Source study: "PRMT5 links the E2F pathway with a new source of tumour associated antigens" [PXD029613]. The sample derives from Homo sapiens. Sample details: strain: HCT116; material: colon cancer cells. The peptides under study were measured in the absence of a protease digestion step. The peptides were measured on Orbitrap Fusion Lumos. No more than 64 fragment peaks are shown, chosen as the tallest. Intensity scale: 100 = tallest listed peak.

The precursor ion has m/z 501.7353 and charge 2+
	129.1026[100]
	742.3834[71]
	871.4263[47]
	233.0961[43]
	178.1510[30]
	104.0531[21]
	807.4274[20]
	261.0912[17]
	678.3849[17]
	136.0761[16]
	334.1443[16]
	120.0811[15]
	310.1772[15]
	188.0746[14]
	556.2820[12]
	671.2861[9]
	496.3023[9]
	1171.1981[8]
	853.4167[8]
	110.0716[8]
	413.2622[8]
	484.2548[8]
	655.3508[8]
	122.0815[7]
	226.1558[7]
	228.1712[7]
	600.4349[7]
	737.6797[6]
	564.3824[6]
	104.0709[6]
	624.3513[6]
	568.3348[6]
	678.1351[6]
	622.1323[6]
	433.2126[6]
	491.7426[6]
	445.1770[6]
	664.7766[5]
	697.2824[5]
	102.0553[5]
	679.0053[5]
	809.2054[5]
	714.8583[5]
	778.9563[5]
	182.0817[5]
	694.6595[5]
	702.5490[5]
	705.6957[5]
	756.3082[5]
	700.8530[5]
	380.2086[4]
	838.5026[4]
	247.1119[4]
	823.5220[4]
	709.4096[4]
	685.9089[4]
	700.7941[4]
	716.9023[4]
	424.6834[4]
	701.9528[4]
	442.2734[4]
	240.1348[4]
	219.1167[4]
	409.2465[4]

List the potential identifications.
MESVM[Oxidation]VKY 99%

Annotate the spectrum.
102.0553 = Imm-E, 104.0531 = Imm-M, 136.0761 = Imm-Y, 182.0817 = y1, 233.0961 = a2, 261.0912 = b2, 310.1772 = y2, 334.1443 = SVM[Oxidation] internal, 409.2465 = y3, 433.2126 = SVM[Oxidation]V internal, 556.2820 = y4, 655.3508 = y5, 678.3849 = y6-CH4SO, 742.3834 = y6, 807.4274 = y7-CH4SO, 853.4167 = y7-H2O, 871.4263 = y7

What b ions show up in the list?
b2.

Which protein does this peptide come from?
DNA-directed RNA polymerase II subunit RPB1 (POLR2A, P24928), residues 868 to 875.

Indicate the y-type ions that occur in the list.
y1, y2, y3, y4, y5, y6 and y7.

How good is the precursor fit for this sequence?
theoretical_mz=501.7354; error=-0.1 ppm.